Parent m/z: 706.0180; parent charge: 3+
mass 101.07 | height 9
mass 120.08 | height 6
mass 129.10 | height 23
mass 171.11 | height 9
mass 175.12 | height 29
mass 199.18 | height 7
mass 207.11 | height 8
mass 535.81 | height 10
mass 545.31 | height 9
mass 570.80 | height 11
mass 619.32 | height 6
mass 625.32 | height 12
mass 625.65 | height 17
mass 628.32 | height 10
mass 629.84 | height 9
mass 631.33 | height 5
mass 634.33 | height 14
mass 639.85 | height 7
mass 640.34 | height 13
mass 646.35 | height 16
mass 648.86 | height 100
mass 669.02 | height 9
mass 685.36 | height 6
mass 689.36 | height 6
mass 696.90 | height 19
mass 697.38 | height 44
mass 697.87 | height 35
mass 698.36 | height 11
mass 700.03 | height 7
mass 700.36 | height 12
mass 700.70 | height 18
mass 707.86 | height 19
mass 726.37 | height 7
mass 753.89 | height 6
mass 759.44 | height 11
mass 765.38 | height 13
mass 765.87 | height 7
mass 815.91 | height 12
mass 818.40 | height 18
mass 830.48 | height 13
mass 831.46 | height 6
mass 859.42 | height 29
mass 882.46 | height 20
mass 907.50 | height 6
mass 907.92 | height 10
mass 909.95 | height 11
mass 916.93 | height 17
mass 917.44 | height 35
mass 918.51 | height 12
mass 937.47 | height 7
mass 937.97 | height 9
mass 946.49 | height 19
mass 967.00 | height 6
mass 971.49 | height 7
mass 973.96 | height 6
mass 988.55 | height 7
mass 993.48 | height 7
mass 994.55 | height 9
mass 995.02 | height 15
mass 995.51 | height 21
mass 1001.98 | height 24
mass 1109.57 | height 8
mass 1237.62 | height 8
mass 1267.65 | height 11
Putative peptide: IGIDSTDFGTDSGTNFKGKR
Posterior probability: 0.99
Modifications: none
Formula: C90H142N26O33
Calculated mass: 2115.0233 Da
Mass error: +4.2 ppm
Matched intensity: 26%
Assigned peaks: {"120.08": "imm. F", "171.11": "b2", "175.12": "y1", "625.32": "y12-18^2", "634.33": "y12^2", "707.86": "y13^2", "765.38": "y14^2", "815.91": "y15^2", "859.42": "y16^2", "907.50": "y8", "907.92": "y17-18^2", "916.93": "y17^2", "993.48": "y19-17^2", "994.55": "y9", "1001.98": "y19^2", "1109.57": "y10", "1267.65": "y12"}

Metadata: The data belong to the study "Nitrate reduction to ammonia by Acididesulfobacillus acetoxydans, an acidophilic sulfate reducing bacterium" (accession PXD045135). The sample under study is from Acididesulfobacillus acetoxydans. Conditions of this sample: strain: DSM 29876; material: cells; medium: anoxic basal medium with glycerol and yeast extract; time: mid-exponential phase; treatment: sulfate as electron acceptor (20 mM sulfate). Digestion was done with trypsin. MS/MS on Orbitrap Exploris 480, fragmentation by HCD.